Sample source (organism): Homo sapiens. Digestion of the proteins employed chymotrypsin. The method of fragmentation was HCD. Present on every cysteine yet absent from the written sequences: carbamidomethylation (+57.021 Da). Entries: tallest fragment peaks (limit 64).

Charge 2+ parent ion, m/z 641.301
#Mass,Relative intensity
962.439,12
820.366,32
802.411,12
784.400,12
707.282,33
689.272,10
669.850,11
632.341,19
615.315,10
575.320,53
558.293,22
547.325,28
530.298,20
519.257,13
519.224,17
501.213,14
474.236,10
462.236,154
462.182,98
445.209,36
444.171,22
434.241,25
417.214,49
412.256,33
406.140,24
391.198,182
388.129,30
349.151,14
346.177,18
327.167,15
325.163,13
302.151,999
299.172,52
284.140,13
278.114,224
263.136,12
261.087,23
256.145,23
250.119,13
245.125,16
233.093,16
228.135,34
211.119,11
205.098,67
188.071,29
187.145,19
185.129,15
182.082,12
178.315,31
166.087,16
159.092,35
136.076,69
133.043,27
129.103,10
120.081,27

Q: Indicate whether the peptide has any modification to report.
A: None.

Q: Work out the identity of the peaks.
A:
133.043: immonium C(cam)
136.076: immonium Y
159.092: immonium W
185.129: int LA
205.098: y1
228.135: int NL
250.119: a2
261.087: b2-NH3
278.114: b2
284.140: y2-H2O
299.172: int NLA
302.151: y2
391.198: b3
406.140: int GSTC
412.256: int NLAI
434.241: a4
444.171: y3-H2O
445.209: b4-NH3
462.182: y3
462.236: b4
547.325: a5
558.293: b5-NH3
575.320: b5
615.315: b6-NH3
632.341: b6
689.272: y6-H2O
707.282: y6
802.411: b8-H2O
820.366: y7
962.439: b9-H2O

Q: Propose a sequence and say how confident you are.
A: YNLAIGSTCPW
Confidence: 99%

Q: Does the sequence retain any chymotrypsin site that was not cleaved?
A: 2 skipped, after Y1 and L3.